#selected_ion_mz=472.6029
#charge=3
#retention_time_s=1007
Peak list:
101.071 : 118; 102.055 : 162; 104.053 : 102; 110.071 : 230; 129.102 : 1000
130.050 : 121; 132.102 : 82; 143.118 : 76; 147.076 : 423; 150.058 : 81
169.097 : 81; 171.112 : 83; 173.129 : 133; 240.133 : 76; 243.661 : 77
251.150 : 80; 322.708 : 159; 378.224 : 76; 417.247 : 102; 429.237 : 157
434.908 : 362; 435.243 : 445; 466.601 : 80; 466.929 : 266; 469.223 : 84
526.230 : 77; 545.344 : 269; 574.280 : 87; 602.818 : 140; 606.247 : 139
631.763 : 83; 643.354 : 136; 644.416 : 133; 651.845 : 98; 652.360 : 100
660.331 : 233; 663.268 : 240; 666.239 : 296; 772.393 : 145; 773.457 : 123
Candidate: SRKAAEEVKREL
Confidence: 0.90
Alternative assignments: n/a
Mods: none; Formula: C59H106N20O20; Monoisotopic mass: 1414.7892 Da; Error: -1.7 ppm; Intensity explained: 25%; Cleavages seen: 5 of 11; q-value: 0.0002; From protein: Protein C-mannosyl-transferase DPY19L1 (DPY19L1, Q2PZI1); Protein's organism: Homo sapiens; Observed mass: 1414.787 Da; Order taken from the database: S1-E6, R10-E11
Fragment matches: 102.055 imm(E), 132.102 y1, 322.708 y5^2+, 378.224 y6-H2O^2+, 417.247 y3, 466.601 precursor-H2O^3+, 466.929 precursor-NH3^3+, 545.344 y4, 643.354 b6, 644.416 y5, 772.393 b7, 773.457 y6

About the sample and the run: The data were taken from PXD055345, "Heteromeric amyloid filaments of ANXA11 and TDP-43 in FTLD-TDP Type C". The biological source of the sample is Homo sapiens. Conditions of this sample: material: prefrontal cortex, sarkosyl-insoluble filament extract; clinical group: FTLD-TDP type C; extract: sarkosyl-insoluble, chymotrypsin digest; fraction: 1. Peptides were generated by digestion with chymotrypsin. The peptide ions were fragmented by HCD; the mass spectrometer was Q Exactive Plus.